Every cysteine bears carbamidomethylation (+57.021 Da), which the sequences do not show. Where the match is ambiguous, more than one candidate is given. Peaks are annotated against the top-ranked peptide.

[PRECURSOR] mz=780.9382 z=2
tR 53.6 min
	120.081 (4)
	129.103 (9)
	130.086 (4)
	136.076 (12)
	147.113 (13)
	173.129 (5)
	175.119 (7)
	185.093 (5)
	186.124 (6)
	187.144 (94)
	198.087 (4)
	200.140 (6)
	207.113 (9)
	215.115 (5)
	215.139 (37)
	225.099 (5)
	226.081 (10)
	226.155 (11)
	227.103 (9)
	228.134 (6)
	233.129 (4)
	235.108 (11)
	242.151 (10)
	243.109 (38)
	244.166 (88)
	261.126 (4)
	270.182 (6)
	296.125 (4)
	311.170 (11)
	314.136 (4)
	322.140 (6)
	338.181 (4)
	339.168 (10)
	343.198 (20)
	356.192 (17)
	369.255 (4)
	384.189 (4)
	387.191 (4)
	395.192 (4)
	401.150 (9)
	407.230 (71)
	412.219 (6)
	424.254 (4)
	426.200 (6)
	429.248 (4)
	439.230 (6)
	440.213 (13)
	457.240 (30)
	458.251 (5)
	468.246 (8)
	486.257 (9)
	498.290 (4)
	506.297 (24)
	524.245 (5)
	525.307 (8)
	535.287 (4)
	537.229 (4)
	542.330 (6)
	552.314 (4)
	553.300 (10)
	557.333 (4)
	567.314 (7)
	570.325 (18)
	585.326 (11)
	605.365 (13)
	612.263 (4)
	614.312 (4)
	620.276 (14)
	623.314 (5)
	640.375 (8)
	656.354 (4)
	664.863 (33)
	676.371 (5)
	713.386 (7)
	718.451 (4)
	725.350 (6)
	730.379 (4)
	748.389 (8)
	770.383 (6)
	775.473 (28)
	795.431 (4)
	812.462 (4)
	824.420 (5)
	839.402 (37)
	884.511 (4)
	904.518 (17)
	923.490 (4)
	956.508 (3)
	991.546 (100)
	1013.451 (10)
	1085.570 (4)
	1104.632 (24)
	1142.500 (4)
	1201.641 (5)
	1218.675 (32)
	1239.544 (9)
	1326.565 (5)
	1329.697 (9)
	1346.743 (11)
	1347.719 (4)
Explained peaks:
129.103 → y1-H2O
130.086 → y1-NH3
136.076 → immonium Y
147.113 → y1
187.144 → a2
200.140 → internal NI-CO
215.115 → internal QN-CO
215.139 → b2
226.155 → y2-H2O
228.134 → internal NI
233.129 → internal YP-CO
242.151 → internal LQ
243.109 → internal QN
244.166 → y2
261.126 → internal YP
270.182 → internal GLV
343.198 → b3
356.192 → internal LQN
387.191 → internal ISEG
407.230 → y3
429.248 → a4
439.230 → b4-H2O
440.213 → b4-NH3
457.240 → b4
506.297 → y4
542.330 → a5
552.314 → b5-H2O
553.300 → b5-NH3
570.325 → b5
605.365 → y5
664.863 → y12-H2O++
718.451 → y6
775.473 → y7
904.518 → y8
956.508 → b9
991.546 → y9
1104.632 → y10
1201.641 → y11-NH3
1218.675 → y11
1329.697 → y12-NH3
1346.743 → y12
Peptide matches:
  TLQNISEGLVVYPK (confidence 0.99)
Precursor error: +3.8 ppm; Cleavages seen: 12 of 13; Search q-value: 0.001; From protein: Adenylosuccinate lyase (ADSL, P30566); Taxon: Homo sapiens; Observed mass: 1559.862 Da; Cleavage: one end was not made by the enzyme; Stretches of unproven order: T1-L2

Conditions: Organism(s): Homo sapiens. Peptides were produced with trypsin as the protease. The mass spectrometer used was Q Exactive, with HCD as the fragmentation method.